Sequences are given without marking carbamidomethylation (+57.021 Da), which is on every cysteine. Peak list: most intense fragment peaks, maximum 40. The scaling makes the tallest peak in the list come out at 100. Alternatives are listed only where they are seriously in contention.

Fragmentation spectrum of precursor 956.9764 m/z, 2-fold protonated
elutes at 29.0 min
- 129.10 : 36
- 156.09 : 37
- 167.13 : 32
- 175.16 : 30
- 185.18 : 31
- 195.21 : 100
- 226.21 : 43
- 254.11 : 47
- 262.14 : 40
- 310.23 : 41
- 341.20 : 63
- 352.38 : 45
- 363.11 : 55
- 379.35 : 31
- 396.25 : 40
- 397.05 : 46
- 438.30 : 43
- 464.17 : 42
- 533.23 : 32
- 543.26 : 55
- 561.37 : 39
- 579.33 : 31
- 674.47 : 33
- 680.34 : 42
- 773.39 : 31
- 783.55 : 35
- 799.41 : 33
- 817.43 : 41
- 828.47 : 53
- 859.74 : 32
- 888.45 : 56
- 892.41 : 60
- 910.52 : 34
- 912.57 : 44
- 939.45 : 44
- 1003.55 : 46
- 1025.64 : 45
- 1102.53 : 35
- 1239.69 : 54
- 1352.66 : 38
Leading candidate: HGPVGLLHVDAHTDTTDK
Certainty: firm, 99%
Close rivals: none close
Backbone bonds with an ion: 12 of 17
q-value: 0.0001
Protein match: Guanidino acid hydrolase, mitochondrial (AGMAT, Q9BSE5)
Protein positions: 176-193
Neutral mass: 1911.938 Da
Order not shown by the fragments: H1-G2, P3-L6, D17-K18
Ions assigned: y(1)-H2O (129.10), a(2) (167.13), b(2) (195.21), y(2) (262.14), y(3) (363.11), y(4) (464.17), b(6) (561.37), y(5) (579.33), b(7) (674.47), y(6) (680.34), a(8) (783.55), y(7) (817.43), y(8) (888.45), b(9) (910.52), y(9) (1003.55), b(10) (1025.64), y(10) (1102.53), y(11) (1239.69), y(12) (1352.66)

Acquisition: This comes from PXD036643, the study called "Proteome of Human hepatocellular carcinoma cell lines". Taxon: Homo sapiens. The sample: run type: fraction series; strain: HCCLM3; material: cultured cells; health: hepatocellular carcinoma; medium: DMEM with 10% fetal bovine serum; extract: whole-cell lysate tryptic peptides, high-pH reversed-phase fractionated; fraction: 3. Enzymatic digestion was performed using trypsin. Measured on Q Exactive HF (HCD). Low-resolution MS/MS; allow 0.5 m/z on fragment masses.